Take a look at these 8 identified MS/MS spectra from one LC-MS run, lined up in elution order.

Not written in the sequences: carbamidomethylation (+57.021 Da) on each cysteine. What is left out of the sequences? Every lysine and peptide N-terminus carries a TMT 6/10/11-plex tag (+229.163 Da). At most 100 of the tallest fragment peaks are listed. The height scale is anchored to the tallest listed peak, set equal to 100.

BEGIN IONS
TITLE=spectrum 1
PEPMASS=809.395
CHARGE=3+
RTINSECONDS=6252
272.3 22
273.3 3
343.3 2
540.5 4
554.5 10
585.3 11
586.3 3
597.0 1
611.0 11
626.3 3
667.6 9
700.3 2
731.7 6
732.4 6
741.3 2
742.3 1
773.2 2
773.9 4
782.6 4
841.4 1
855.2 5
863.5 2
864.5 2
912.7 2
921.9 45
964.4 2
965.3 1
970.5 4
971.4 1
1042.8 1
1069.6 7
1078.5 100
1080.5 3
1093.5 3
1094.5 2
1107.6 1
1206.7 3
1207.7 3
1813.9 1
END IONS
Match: LPADDNDHLLETYDPTDPR, very high
Matched peaks:
272.3: y2
585.3: y5
863.5: y7
964.4: y8
1093.5: y9
1206.7: y10
343.3: b1
626.3: b4
741.3: b5
970.5: b7
1107.6: b8
554.5: b8++
611.0: b9++
667.6: b10++
731.7: b11++
782.6: b12++
921.9: b14++
586.3: y5 isotope
742.3: b5 isotope
965.3: y8 isotope
971.4: b7 isotope
1094.5: y9 isotope
1207.7: y10 isotope

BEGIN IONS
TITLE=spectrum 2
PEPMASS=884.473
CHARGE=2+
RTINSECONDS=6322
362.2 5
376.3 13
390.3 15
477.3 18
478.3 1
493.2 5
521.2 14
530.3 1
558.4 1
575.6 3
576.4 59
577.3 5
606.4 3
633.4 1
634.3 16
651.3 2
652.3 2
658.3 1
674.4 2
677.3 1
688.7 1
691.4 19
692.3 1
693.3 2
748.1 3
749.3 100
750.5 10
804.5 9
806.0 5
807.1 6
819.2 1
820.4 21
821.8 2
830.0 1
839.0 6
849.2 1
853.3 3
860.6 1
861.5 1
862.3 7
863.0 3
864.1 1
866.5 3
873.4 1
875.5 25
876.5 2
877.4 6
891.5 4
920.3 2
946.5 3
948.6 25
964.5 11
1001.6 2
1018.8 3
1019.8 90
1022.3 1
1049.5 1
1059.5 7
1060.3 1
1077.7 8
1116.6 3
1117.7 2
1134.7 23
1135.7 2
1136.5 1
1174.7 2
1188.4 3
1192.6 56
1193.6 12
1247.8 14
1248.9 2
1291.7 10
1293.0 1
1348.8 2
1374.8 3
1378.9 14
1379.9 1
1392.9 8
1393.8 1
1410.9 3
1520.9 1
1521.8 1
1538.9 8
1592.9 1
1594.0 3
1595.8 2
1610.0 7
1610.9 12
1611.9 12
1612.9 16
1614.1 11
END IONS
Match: CMLDAGSIDVTK, very high
Matched peaks:
376.3: y1
477.3: y2
576.4: y3
691.4: y4
804.5: y5
891.5: y6
948.6: y7
1019.8: y8
1134.7: y9
1247.8: y10
1378.9: y11
390.3: b1
521.2: b2
634.3: b3
749.3: b4
820.4: b5
877.4: b6
964.5: b7
1077.7: b8
1192.6: b9
1291.7: b10
1392.9: b11
1001.6: y8-H2O
1116.6: y9-H2O
946.5: b7-H2O
1059.5: b8-H2O
1174.7: b9-H2O
1374.8: b11-H2O
362.2: a1
493.2: a2
606.4: a3
875.5: prec-H2O++
478.3: y2 isotope
577.3: y3 isotope
692.3: y4 isotope
1060.3: b8-H2O isotope
1135.7: y9 isotope
1193.6: b9 isotope
1248.9: y10 isotope
1379.9: y11 isotope
1393.8: b11 isotope

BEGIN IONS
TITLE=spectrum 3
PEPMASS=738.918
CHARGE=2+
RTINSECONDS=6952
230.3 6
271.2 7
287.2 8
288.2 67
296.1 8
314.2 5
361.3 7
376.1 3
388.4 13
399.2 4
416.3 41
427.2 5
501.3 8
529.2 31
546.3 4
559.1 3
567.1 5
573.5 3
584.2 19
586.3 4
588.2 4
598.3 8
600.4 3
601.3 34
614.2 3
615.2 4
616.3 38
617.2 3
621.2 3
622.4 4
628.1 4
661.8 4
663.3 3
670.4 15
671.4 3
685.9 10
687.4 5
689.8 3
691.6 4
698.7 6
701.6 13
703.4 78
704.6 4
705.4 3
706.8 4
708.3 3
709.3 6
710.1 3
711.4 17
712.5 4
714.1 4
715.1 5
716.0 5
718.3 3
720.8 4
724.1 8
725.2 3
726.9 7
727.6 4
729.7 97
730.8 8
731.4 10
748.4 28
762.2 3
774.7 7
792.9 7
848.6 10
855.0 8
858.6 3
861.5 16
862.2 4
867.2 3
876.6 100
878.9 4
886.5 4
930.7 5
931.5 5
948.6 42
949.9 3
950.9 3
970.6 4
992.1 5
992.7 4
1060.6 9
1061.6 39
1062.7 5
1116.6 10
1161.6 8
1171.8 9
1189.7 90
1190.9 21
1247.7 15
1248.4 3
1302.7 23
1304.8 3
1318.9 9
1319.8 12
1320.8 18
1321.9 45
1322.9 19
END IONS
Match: GELSIFPSEIR, very high
Matched peaks:
288.2: y2
601.3: y5
748.4: y6
861.5: y7
948.6: y8
1061.6: y9
287.2: b1
416.3: b2
529.2: b3
616.3: b4
876.6: b6
1060.6: b8
1189.7: b9
1302.7: b10
271.2: y2-NH3
731.4: y6-NH3
931.5: y8-NH3
598.3: b4-H2O
711.4: b5-H2O
1171.8: b9-H2O
388.4: a2
501.3: a3
1161.6: a9
617.2: b4 isotope
712.5: b5-H2O isotope
1062.7: y9 isotope
1190.9: b9 isotope

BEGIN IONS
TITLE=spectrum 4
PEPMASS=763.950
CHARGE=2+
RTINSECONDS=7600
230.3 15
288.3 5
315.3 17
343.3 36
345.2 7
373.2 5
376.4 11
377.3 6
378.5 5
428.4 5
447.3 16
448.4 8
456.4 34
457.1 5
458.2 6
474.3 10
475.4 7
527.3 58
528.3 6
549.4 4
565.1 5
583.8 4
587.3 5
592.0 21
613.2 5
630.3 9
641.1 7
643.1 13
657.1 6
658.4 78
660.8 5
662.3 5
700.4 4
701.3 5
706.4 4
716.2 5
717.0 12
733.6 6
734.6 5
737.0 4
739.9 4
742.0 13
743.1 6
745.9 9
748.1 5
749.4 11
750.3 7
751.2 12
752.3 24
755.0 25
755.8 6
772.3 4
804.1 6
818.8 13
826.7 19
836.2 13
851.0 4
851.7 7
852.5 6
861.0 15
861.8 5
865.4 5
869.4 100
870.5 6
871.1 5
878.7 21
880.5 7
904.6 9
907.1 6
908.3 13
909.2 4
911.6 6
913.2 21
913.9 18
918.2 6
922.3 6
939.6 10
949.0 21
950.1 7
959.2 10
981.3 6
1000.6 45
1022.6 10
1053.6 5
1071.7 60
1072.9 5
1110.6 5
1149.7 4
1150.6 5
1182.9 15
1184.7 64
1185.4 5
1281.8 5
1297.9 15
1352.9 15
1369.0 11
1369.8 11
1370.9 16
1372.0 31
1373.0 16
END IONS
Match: LLAMPALNEVAR, very high
Matched peaks:
345.2: y3
474.3: y4
701.3: y6
869.4: y8
1000.6: y9
1071.7: y10
1184.7: y11
343.3: b1
456.4: b2
527.3: b3
658.4: b4
826.7: b6
939.6: b7
1182.9: b9
1281.8: b10
1352.9: b11
315.3: a1
428.4: a2
911.6: a7
755.0: prec-H2O++
528.3: b3 isotope
870.5: y8 isotope

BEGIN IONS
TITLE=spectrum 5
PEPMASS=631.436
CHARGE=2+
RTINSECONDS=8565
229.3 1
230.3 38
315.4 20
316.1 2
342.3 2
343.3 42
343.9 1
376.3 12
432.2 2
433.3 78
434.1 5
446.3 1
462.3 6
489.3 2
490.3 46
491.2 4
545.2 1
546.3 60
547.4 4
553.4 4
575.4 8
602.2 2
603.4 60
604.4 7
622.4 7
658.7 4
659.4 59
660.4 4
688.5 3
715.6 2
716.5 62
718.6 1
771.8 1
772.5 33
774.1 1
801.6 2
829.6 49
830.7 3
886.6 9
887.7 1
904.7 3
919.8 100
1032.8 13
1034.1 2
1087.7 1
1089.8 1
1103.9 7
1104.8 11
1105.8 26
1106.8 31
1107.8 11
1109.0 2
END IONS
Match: IFILLGK, very high
Matched peaks:
376.3: y1
433.3: y2
546.3: y3
659.4: y4
772.5: y5
919.8: y6
343.3: b1
490.3: b2
603.4: b3
716.5: b4
829.6: b5
886.6: b6
315.4: a1
462.3: a2
575.4: a3
688.5: a4
622.4: prec-H2O++
434.1: y2 isotope
491.2: b2 isotope
547.4: y3 isotope
604.4: b3 isotope
660.4: y4 isotope
830.7: b5 isotope
887.7: b6 isotope

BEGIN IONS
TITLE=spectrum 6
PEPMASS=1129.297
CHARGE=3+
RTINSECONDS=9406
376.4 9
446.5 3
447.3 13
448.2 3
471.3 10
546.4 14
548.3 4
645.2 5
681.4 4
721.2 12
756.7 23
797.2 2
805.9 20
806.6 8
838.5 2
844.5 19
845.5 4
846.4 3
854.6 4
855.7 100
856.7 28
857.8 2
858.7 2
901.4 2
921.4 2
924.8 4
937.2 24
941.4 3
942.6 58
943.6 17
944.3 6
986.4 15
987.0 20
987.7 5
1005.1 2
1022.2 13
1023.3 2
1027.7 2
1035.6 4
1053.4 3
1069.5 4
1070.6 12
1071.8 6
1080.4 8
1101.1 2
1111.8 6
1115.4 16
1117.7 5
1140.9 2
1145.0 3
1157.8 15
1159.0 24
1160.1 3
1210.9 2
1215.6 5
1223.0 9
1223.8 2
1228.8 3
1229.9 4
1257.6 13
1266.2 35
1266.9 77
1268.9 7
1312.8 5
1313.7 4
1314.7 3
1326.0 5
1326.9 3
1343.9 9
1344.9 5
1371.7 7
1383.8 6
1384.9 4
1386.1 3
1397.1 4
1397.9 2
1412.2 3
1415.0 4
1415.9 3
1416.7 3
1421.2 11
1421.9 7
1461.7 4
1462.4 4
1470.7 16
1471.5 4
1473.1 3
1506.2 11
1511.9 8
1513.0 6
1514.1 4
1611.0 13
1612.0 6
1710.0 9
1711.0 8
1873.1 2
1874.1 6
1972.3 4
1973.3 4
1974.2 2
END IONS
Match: LQPLYGPADGAAGAVVYVADASQSPIVVAK, very high
Matched peaks:
376.4: y1
447.3: y2
546.4: y3
942.6: y7
1070.6: y8
1157.8: y9
1228.8: y10
1343.9: y11
1415.0: y12
471.3: b2
681.4: b4
844.5: b5
901.4: b6
1069.5: b8
1312.8: b11
1383.8: b12
721.2: b13++
1511.9: b14
1611.0: b15
805.9: b15++
1710.0: b16
1873.1: b17
937.2: b17++
1972.3: b18
986.4: b18++
1022.2: b19++
1115.4: b21++
1223.0: b23++
1266.2: b24++
1421.2: b27++
1470.7: b28++
1506.2: b29++
838.5: y6-NH3
855.7: y6 or b16++
1159.0: b22++ or y22++
1257.6: b24-H2O++ or b24-NH3++
448.2: y2 isotope
845.5: b5 isotope
943.6: y7 isotope
1071.8: y8 isotope
1313.7: b11 isotope
1344.9: y11 isotope
1384.9: b12 isotope
1415.9: y12 isotope
1513.0: b14 isotope
1612.0: b15 isotope
1711.0: b16 isotope
1973.3: b18 isotope

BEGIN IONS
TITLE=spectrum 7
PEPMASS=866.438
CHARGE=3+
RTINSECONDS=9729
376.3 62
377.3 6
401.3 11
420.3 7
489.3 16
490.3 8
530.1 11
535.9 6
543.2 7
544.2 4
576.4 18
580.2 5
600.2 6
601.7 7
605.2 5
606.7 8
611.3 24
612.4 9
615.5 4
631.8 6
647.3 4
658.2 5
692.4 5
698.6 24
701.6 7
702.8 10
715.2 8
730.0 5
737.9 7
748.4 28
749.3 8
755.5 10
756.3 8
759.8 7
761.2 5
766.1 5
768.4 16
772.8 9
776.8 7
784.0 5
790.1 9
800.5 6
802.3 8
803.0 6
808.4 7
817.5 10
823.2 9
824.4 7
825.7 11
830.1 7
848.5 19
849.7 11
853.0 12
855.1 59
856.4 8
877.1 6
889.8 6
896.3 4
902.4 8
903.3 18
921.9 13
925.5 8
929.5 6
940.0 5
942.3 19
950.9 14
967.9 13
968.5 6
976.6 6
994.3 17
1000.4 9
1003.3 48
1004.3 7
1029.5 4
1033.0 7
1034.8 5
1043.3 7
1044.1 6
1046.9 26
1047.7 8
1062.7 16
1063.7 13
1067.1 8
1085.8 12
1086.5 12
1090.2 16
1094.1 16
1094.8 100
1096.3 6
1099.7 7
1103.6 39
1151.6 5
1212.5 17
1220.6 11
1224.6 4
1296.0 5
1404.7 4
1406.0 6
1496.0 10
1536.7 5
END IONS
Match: IWATGSEDMDSLCFGSPILLR, high
Matched peaks:
401.3: y3
611.3: y5
698.6: y6
755.5: y7
1062.7: y9
877.1: y15++
701.6: b4
1220.6: b9
768.4: b12++
848.5: b13++
921.9: b14++
950.9: b15++
994.3: b16++
1212.5: b20++
1404.7: b11-H2O
1090.2: b18-H2O++
817.5: a6
612.4: y5 isotope
1063.7: y9 isotope

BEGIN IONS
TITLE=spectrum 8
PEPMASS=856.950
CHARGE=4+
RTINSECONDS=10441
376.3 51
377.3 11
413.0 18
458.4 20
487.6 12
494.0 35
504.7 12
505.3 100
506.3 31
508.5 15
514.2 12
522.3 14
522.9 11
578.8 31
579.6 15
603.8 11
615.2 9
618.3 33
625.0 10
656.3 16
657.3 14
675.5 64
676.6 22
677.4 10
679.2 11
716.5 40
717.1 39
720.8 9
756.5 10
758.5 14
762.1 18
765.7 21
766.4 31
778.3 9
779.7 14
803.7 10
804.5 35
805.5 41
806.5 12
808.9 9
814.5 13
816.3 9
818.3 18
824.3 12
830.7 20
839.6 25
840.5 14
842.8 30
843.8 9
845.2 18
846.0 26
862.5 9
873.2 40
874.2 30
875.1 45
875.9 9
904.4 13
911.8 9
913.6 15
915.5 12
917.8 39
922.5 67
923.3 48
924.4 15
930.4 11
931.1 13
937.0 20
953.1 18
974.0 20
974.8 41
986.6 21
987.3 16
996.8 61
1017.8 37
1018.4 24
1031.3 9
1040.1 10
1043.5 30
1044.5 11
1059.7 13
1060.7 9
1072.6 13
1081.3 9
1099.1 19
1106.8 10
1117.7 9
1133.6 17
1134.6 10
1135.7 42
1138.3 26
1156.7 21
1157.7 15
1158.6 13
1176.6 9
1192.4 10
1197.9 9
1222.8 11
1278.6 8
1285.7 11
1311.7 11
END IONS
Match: VANAACVAGIQM[+15.9949]VDVVFSTLDDVEGLEK, very high
Matched peaks:
376.3: y1
505.3: y2
618.3: y3
675.5: y4
804.5: y5
1133.6: y8
915.5: b7
986.6: b8
1043.5: b9
1156.7: b10
873.2: b15++
922.5: b16++
377.3: y1 isotope
506.3: y2 isotope
676.6: y4 isotope
1044.5: b9 isotope
1134.6: y8 isotope
1157.7: b10 isotope

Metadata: The biological material was derived from Paratrimastix pyriformis. Sample conditions: material: cells; tmt channels: differential centrifugation subcellular fractions (LOPIT). The digest was prepared with trypsin. MS/MS on Orbitrap Fusion, fragmentation by CID. Low-resolution MS/MS; allow 0.5 m/z on fragment masses.